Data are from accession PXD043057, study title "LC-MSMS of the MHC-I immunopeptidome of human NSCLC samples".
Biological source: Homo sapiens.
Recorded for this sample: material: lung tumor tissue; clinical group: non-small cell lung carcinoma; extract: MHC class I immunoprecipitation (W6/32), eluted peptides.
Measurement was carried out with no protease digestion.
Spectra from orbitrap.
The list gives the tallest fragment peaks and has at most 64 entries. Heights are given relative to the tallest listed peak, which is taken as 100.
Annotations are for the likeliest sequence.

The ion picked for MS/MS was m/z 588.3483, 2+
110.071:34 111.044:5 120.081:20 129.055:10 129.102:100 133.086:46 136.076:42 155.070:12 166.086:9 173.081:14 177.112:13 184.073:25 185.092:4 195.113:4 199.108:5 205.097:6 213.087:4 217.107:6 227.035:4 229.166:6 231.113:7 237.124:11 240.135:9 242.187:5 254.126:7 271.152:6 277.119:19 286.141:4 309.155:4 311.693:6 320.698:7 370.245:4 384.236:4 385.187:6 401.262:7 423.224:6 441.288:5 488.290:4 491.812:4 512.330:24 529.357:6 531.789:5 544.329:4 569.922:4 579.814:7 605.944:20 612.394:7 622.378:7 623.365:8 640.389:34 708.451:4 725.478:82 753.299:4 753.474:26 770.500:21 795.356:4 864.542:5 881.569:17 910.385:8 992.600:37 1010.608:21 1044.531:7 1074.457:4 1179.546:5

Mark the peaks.
166.086 y1 | 423.224 y3 | 271.152 b2 | 384.236 b3 | 512.330 b4 | 640.389 b5 | 320.698 b5 2+ | 753.474 b6 | 881.569 b7 | 441.288 b7 2+ | 1010.608 b8 | 277.119 y2-H2O | 254.126 b2-NH3 | 622.378 b5-H2O | 623.365 b5-NH3 | 311.693 b5-H2O 2+ | 864.542 b7-NH3 | 992.600 b8-H2O | 612.394 a5 | 725.478 a6 | 370.245 internal LKQ | 120.081 F immonium

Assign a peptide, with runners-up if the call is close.
1. NRLKQIKEF (confidence 99%)

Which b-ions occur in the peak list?
b2, b3, b4, b5, b6, b7 and b8.

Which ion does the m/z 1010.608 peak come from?
Peak m/z 1010.608 -> b8: the first 8 residues (NRLKQIKE), charge 1+.